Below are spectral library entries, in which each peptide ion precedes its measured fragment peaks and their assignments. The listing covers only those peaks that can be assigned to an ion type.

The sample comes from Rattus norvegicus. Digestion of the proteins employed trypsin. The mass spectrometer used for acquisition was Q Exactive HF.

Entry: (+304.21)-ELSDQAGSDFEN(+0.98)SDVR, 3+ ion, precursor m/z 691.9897
- mz 274.187 abund 100 (y2)
- mz 749.400 abund 89 (b4)
- mz 434.257 abund 83 (b1)
- mz 547.340 abund 62 (b2)
- mz 634.373 abund 58 (b3)
- mz 591.273 abund 54 (y5)
- mz 120.081 abund 50 (Imm-F)
- mz 476.246 abund 48 (y4)
- mz 1126.465 abund 46 (y10)
- mz 720.316 abund 44 (y6)
- mz 867.384 abund 43 (y7)
- mz 877.457 abund 43 (b5)
- mz 616.362 abund 26 (b3-H2O)
- mz 175.119 abund 24 (y1)
- mz 982.411 abund 24 (y8)
- mz 948.497 abund 18 (b6)
- mz 203.066 abund 16 (int SD)
- mz 1069.443 abund 16 (y9)
- mz 244.093 abund 16 (int DQ)
- mz 731.389 abund 16 (b4-H2O)
- mz 1197.502 abund 16 (y11)
- mz 305.214 abund 16 (cleaved tag)
- mz 1108.453 abund 10 (y10-H2O)
- mz 849.463 abund 8 (a5)
- mz 406.262 abund 8 (a1)
- mz 331.124 abund 8 (int SDQ)
- mz 1207.576 abund 7 (b9)
- mz 702.305 abund 7 (y6-H2O)
Certainty: 0.99

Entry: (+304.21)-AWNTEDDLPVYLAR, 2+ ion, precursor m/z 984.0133
- mz 831.508 abund 100 (y7)
- mz 946.535 abund 42 (y8)
- mz 1136.517 abund 34 (b7)
- mz 376.251 abund 33 (b1)
- mz 1591.775 abund 27 (y13)
- mz 718.425 abund 21 (y6)
- mz 1249.603 abund 21 (b8)
- mz 1405.696 abund 17 (y12)
- mz 175.119 abund 16 (y1)
- mz 1291.653 abund 13 (y11)
- mz 1061.562 abund 13 (y9)
- mz 348.256 abund 10 (a1)
- mz 676.373 abund 10 (b3)
- mz 305.214 abund 9 (cleaved tag)
- mz 562.329 abund 9 (b2)
- mz 1190.605 abund 9 (y10)
- mz 1021.491 abund 9 (b6)
- mz 975.007 abund 6 (precursor-H2O^2+)
- mz 360.192 abund 6 (int PVY)
- mz 701.398 abund 5 (y6-NH3)
- mz 1388.669 abund 5 (y12-NH3)
- mz 906.464 abund 5 (b5)
- mz 534.336 abund 5 (a2)
- mz 522.303 abund 5 (y4)
- mz 777.421 abund 4 (b4)
- mz 1445.725 abund 4 (b10)
- mz 197.128 abund 4 (int PV)
- mz 473.276 abund 3 (int LPVY)
- mz 814.482 abund 3 (y7-NH3)
- mz 359.240 abund 3 (y3)
- mz 246.156 abund 3 (y2)
- mz 169.133 abund 3 (int PV-CO)
- mz 136.076 abund 3 (Imm-Y)
- mz 505.277 abund 3 (y4-NH3)
- mz 229.129 abund 2 (y2-NH3)
- mz 158.092 abund 2 (y1-NH3)
- mz 929.510 abund 2 (y8-NH3)
- mz 1221.606 abund 2 (a8)
- mz 1119.492 abund 2 (b7-NH3)
Certainty: 0.99

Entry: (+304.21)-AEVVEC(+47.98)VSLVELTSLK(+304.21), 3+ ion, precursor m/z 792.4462
- mz 451.320 abund 100 (y1)
- mz 703.431 abund 98 (b4)
- mz 1151.557 abund 95 (b8-H2O)
- mz 604.363 abund 80 (b3)
- mz 832.474 abund 69 (b5)
- mz 752.484 abund 61 (y4)
- mz 651.436 abund 57 (y3)
- mz 564.404 abund 48 (y2)
- mz 983.467 abund 37 (b6)
- mz 505.294 abund 33 (b2)
- mz 994.611 abund 23 (y6)
- mz 376.252 abund 21 (b1)
- mz 1264.642 abund 21 (b9-H2O)
- mz 865.568 abund 21 (y5)
- mz 1169.567 abund 20 (b8)
- mz 1082.536 abund 20 (b7)
- mz 229.118 abund 15 (int EV)
- mz 305.214 abund 9 (cleaved tag)
- mz 201.123 abund 9 (int SL)
- mz 976.601 abund 7 (y6-H2O)
- mz 215.139 abund 7 (int LT)
- mz 348.257 abund 7 (a1)
- mz 1093.679 abund 6 (y7)
- mz 342.202 abund 5 (int LVE)
- mz 1054.541 abund 5 (a7)
- mz 734.474 abund 5 (y4-H2O)
- mz 173.128 abund 4 (int SL-CO)
- mz 847.557 abund 4 (y5-H2O)
- mz 576.366 abund 4 (a3)
- mz 185.165 abund 4 (int LV-CO)
- mz 213.160 abund 4 (int LV)
- mz 197.128 abund 4 (int LT-H2O)
- mz 243.134 abund 3 (int EL)
- mz 429.233 abund 3 (int SLVE)
- mz 300.192 abund 3 (int VSL)
- mz 380.112 abund 3 (int VEC(+47.98))
- mz 633.426 abund 3 (y3-H2O)
- mz 451.186 abund 3 (int C(+47.98)VSL)
- mz 225.123 abund 3 (int EL-H2O)
Certainty: 0.90